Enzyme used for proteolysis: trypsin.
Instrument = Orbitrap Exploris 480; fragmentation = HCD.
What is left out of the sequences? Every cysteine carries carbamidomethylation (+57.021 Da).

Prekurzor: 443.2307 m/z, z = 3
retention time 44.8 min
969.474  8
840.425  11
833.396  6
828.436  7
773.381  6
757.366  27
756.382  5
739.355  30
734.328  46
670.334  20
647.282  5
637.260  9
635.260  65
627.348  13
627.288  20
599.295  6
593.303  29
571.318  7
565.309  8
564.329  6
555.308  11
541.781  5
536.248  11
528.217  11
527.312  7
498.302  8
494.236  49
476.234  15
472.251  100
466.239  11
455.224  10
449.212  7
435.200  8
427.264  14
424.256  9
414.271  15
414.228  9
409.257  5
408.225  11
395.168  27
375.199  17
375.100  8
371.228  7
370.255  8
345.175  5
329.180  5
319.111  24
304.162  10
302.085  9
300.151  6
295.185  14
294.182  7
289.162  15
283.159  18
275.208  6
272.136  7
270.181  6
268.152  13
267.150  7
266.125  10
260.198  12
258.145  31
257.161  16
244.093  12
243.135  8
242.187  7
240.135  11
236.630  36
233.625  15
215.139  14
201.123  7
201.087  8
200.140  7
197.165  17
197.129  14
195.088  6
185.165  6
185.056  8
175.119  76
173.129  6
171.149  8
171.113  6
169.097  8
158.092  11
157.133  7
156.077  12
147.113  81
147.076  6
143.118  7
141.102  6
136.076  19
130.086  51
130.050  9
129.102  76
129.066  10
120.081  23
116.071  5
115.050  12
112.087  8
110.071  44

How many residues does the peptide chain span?
Number of residues: 12.

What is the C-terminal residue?
Arginine (R)

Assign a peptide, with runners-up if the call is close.
RPGMIN(deam)SVPAER
Reliability: 0.99

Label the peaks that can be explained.
Imm-R-17 (112.09), y1-17 (158.09), y1 (175.12), y4^2+ (236.63), y2 (304.16), y3 (375.20), y4-17 (455.22), y4 (472.25), a5 (527.31), b5 (555.31), y5 (571.32), b6 (670.33), b7-18 (739.36), b7 (757.37), y7 (773.38)

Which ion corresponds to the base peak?
Assignment for m/z 472.251: y4, i.e. the last 4 residues (PAER), charge 1+.

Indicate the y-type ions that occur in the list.
y1, y2, y3, y4, y5 and y7.